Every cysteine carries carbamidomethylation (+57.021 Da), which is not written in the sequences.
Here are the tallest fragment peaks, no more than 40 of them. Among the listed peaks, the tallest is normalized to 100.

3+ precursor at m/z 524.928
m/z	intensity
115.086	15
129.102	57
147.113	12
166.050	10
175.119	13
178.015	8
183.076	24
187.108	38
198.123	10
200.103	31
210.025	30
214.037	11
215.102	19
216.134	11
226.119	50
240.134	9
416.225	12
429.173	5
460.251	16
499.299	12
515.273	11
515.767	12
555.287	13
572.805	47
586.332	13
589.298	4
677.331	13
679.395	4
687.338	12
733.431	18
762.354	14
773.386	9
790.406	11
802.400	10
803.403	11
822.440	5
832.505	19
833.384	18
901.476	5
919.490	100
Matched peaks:
y1+ 147.113
y7+ 822.440
y8+ 919.490
y8++ 460.251
y10++ 572.805
y12++ 687.338
b2+ 200.103
b4+ 429.173
y1-H2O+ 129.102
y8-H2O+ 901.476
y9-H2O++ 515.273
y9-NH3++ 515.767
b2-NH3+ 183.076
Best match: AQNDPQPSSKELMK [0.90]
Modifications: none; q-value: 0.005; Neutral mass: 1571.762 Da

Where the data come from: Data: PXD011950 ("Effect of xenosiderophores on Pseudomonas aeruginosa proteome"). Material from Pseudomonas aeruginosa PAO1 was analysed. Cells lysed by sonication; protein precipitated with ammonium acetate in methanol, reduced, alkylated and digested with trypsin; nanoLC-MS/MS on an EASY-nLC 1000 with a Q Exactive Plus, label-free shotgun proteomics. The proteins underwent trypsin digestion.